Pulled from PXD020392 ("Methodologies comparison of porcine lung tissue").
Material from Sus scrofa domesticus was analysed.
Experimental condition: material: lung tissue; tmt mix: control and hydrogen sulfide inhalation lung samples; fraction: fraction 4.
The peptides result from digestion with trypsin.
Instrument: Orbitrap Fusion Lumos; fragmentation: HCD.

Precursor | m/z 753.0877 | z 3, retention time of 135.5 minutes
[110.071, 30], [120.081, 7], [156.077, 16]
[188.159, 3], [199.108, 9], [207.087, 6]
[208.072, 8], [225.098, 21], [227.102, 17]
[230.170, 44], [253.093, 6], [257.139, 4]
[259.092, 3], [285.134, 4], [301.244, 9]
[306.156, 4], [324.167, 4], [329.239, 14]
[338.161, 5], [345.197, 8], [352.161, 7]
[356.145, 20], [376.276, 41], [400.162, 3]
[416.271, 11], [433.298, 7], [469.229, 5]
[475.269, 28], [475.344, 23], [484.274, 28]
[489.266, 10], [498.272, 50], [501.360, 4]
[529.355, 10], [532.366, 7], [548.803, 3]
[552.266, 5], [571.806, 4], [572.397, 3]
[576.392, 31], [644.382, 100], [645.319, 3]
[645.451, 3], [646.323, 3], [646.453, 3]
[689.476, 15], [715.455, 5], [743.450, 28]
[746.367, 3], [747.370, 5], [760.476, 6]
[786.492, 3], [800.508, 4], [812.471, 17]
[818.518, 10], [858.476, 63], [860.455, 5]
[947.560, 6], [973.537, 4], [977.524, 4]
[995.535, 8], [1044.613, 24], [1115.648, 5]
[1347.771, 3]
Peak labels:
ion	m/z
y1	376.276
y2	475.344
y3	576.392
y4	689.476
y5	818.518
y6	947.560
y7	1044.613
y8	1115.648
b1	329.239
b2	416.271
b3	529.355
b4	644.382
b5	743.450
b6	858.476
b7	995.535
b7++	498.272
b8++	571.806
y5-H2O	800.508
b7-H2O	977.524
b7-H2O++	489.266
a1	301.244
a3	501.360
a5	715.455
int. PE-CO	199.108
int. N[+0.9840]H-CO	225.098
int. PE	227.102
int. N[+0.9840]H	253.093
int. HF-CO	257.139
int. EE	259.092
int. HF	285.134
int. VN[+0.9840]H	352.161
int. PEE	356.145
int. N[+0.9840]HF	400.162
int. PEEL	469.229
immonium H	110.071
immonium F	120.081
cleaved tag	230.170
Top candidate: [+229.1629]-VSLDVN[+0.9840]HFAPEELTVK[+229.1629]
Probability correct: 0.99
Elemental formula: C97[13C]8H167N21[15N]2O31 | Backbone bonds with an ion: 15 of 15 | Neutral mass: 2256.241 Da